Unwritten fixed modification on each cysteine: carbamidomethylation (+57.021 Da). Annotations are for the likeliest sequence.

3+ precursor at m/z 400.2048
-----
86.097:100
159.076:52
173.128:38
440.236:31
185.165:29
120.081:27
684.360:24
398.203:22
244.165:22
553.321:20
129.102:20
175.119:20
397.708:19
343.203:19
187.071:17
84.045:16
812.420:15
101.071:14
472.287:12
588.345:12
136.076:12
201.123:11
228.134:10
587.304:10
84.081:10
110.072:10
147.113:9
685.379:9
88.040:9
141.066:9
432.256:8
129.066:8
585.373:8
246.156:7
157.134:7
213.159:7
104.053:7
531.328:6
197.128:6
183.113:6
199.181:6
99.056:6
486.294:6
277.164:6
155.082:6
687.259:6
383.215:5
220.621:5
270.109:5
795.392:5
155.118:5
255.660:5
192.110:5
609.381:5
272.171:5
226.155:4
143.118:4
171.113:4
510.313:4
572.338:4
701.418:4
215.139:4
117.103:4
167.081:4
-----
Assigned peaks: immonium Q-NH3 84.045; immonium L/I 86.097; a1 88.040; immonium Q 101.071; immonium M 104.053; immonium H 110.072; internal-LG-CO 143.118; a2 159.076; internal-LG 171.113; internal-TV-CO 173.128; y1 175.119; internal-TV-H2O 183.113; b2 187.071; y3 2+ 192.110; internal-TV 201.123; y4 2+ 220.621; internal-VQ 228.134; y2 246.156; b3-H2O 270.109; y5 2+ 277.164; y3 383.215; y7-NH3 2+ 398.203; y4 440.236; y5 553.321; y6 684.360; y7-NH3 795.392; y7 812.420
ID: DATVQMLGHAR (0.99)
Mods: none
Elemental formula: C49H83N17O16S
Theoretical neutral mass: 1197.5924 Da
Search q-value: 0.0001
Order taken from the database: D1-A2, T3-V4

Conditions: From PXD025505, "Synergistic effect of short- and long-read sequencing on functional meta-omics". Sample conditions: organism: human gut metagenome; material: feces; clinical group: healthy; extract: protein fraction from sequential DNA/RNA/protein extraction, in-gel tryptic digest. The digesting enzyme was trypsin. The experiment used Q Exactive HF as its mass spectrometer.